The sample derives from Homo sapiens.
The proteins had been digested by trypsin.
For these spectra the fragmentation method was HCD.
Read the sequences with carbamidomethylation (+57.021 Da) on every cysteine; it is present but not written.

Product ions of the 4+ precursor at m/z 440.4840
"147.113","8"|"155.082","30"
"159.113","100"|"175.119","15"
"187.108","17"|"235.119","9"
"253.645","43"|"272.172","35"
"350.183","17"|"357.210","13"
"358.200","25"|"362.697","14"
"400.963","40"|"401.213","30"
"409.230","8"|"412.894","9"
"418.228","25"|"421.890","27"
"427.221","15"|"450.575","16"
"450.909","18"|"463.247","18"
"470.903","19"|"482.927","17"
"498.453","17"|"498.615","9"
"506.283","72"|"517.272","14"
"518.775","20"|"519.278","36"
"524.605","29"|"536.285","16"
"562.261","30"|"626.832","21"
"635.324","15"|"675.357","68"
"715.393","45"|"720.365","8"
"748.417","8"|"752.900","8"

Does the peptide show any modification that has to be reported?
Yes, record deamidation on Q14.

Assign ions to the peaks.
175.119 y(1)
272.172 y(2)
409.230 y(3)
506.283 y(4)
253.645 y(4)++
635.324 y(5)
748.417 y(6)
626.832 y(12)++
418.228 y(12)+++
450.575 y(13)+++
482.927 y(14)+++
400.963 y(16)++++
675.357 b(8)
401.213 y(16)++++ isotope
450.909 y(13)+++ isotope

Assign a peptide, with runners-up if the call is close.
GTPGPPPAHGAALQ[Deamidated]PHPR
Match probability: 0.90